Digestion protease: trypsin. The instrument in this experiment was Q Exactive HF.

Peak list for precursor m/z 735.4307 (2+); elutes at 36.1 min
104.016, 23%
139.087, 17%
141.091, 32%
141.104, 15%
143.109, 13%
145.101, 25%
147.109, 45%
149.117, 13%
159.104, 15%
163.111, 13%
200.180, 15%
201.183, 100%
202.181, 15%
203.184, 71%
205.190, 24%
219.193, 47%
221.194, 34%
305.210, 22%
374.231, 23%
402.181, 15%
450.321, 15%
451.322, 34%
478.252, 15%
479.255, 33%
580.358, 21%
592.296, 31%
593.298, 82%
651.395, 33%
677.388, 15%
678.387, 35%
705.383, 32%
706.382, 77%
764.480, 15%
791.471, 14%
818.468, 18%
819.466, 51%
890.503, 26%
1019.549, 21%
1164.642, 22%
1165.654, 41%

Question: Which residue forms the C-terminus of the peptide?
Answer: K (lysine).

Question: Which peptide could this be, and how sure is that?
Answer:
* (+304.21)-C(+71.04)NLLAEK(+304.21) (very likely, 90%)

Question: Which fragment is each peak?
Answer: 305.210 whole tag, 374.231 y4-NH3++, 451.322 y1+, 479.255 b1+, 580.358 y2+, 593.298 b2+, 651.395 y3+, 678.387 a3+, 706.382 b3+, 764.480 y4+, 791.471 a4+, 819.466 b4+, 890.503 b5+, 1019.549 b6+